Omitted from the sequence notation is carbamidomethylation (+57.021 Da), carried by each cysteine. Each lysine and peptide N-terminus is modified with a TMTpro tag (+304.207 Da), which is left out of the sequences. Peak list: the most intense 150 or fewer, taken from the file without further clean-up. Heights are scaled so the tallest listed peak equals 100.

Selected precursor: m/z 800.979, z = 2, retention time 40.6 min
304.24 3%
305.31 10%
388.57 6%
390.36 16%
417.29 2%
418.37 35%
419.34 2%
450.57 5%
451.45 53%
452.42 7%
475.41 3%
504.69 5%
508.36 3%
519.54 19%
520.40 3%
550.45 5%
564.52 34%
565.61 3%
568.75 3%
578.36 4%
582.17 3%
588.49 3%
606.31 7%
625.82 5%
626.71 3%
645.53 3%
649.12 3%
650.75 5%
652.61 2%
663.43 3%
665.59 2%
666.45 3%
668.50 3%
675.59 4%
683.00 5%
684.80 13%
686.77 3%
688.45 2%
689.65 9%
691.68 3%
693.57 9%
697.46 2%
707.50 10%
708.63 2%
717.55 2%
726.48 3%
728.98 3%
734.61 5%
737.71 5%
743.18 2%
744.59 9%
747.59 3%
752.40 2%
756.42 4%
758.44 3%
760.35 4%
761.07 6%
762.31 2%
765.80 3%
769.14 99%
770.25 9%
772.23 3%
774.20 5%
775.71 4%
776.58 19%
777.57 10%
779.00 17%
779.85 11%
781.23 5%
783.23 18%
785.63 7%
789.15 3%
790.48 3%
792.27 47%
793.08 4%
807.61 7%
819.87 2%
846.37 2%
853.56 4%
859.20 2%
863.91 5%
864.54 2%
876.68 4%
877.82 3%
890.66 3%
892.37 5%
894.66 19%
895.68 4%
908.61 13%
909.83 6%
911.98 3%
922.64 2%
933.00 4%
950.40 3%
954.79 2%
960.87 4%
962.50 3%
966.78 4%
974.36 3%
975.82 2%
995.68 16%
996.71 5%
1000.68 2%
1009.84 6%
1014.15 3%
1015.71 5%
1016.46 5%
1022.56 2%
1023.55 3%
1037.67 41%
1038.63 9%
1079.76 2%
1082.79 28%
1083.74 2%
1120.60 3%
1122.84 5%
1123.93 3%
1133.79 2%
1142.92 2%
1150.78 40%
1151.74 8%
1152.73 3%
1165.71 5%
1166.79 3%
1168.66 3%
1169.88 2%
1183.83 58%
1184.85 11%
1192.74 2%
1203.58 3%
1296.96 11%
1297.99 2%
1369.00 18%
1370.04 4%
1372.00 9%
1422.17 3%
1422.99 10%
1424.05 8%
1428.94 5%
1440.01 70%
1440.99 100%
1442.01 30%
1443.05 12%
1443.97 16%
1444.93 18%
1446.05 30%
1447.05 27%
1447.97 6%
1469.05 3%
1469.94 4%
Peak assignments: [(451.45, "y1"), (564.52, "y2"), (693.57, "y3"), (807.61, "y4"), (894.66, "y5"), (995.68, "y6"), (1082.79, "y7"), (1183.83, "y8"), (418.37, "b1"), (519.54, "b2"), (707.50, "b4"), (908.61, "b6"), (1037.67, "b7"), (1150.78, "b8"), (675.59, "y3-18"), (588.49, "b3-18"), (776.58, "b5-18"), (890.66, "b6-18"), (1133.79, "b8-17"), (390.36, "a1"), (792.27, "precursor-18^2"), (419.34, "b1 isotope"), (452.42, "y1 isotope"), (520.40, "b2 isotope"), (565.61, "y2 isotope"), (708.63, "b4 isotope"), (777.57, "b5-18 isotope"), (895.68, "y5 isotope"), (996.71, "y6 isotope"), (1038.63, "b7 isotope"), (1083.74, "y7 isotope"), (1151.74, "b8 isotope"), (1184.85, "y8 isotope")]
Top candidate: LTSTSNELK
Conf.: firm, 99%
Other contenders: none in contention
Mods: only the fixed ones | Calculated monoisotopic mass: 1599.9329 Da | Cleavages seen: 8 of 8 | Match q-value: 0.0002 | Source protein: UV radiation resistance-associated gene protein (UVRAG, Q9P2Y5) | Protein's organism: Homo sapiens | Measured neutral mass: 1599.943 Da | Residues the ladder does not order: none

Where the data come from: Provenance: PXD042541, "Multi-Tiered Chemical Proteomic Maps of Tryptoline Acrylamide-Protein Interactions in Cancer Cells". Sampled organism(s): Homo sapiens. Recorded for this sample: strain: Ramos; material: cells. The digest was prepared with trypsin. Fragmentation was carried out by CID. Fragment tolerance: 0.5 m/z.